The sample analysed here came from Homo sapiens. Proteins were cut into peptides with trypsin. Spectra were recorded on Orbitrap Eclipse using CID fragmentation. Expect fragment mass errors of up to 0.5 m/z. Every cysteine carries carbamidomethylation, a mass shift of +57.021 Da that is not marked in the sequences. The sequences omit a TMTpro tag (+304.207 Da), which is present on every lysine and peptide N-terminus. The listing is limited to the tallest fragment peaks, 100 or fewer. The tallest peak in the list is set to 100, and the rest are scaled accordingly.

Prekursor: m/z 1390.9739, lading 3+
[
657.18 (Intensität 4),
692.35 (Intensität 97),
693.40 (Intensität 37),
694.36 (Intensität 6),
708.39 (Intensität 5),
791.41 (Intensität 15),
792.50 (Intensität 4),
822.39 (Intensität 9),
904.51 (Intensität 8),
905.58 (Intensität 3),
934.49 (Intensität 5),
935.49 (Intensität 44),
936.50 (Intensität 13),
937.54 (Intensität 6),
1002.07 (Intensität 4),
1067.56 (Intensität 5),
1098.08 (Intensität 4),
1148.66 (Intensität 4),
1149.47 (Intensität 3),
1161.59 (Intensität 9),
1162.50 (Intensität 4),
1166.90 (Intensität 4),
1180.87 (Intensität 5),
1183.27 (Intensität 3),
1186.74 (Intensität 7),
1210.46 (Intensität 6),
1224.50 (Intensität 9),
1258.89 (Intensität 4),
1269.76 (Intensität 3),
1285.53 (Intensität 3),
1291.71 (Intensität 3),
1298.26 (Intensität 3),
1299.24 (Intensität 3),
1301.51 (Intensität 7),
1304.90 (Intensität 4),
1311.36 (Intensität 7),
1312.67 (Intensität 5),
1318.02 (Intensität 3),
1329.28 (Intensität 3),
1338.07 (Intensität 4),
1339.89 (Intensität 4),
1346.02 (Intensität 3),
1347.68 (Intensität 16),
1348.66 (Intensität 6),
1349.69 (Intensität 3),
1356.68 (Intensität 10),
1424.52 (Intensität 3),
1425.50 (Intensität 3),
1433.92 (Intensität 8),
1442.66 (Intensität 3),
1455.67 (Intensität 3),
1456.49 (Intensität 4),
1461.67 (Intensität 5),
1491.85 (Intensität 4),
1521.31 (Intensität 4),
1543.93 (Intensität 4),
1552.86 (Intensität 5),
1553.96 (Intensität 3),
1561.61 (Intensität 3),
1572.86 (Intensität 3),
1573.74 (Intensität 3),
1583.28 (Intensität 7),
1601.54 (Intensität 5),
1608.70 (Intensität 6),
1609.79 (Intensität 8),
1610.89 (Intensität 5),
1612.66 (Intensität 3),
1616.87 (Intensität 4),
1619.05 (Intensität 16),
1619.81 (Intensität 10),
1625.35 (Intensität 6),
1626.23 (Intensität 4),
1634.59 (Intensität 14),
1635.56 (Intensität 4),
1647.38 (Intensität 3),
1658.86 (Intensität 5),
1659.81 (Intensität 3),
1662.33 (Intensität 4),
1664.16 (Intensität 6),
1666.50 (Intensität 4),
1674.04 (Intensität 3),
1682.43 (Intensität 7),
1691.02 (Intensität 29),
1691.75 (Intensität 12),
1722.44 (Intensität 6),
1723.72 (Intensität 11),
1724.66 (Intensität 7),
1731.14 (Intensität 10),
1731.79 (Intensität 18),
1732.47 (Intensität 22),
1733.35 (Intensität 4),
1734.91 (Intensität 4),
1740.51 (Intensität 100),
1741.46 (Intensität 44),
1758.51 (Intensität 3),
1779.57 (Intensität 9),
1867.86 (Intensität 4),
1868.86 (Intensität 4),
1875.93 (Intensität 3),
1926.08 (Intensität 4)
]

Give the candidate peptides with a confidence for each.
CVEELPEWNFDGSSTLQSEGSNSDMYLVPAAMFR
Estimated probability: 99%

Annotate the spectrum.
692.35 [y6], 791.41 [y7], 792.50 [y7+i], 822.39 [b4], 904.51 [y8], 905.58 [y8+i], 935.49 [b5], 936.50 [b5+i], 1002.07 [y18^2], 1067.56 [y9], 1161.59 [b7], 1162.50 [b7+i], 1224.50 [y23^2], 1347.68 [b8], 1348.66 [b8+i], 1461.67 [b9], 1608.70 [b10], 1619.05 [y29^2], 1634.59 [b26^2], 1658.86 [y15], 1659.81 [y15+i], 1691.02 [b27^2], 1723.72 [b11], 1724.66 [b11+i], 1740.51 [b28^2], 1867.86 [b13], 1868.86 [b13+i]

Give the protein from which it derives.
Glutamine synthetase (GLUL, P15104), residues 53 to 86.

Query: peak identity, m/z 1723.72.
The signal at m/z 1723.72 corresponds to b11, namely the first 11 residues (CVEELPEWNFD), charge 1+.

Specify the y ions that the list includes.
y6, y7, y8, y9, y15, y18, y23 and y29.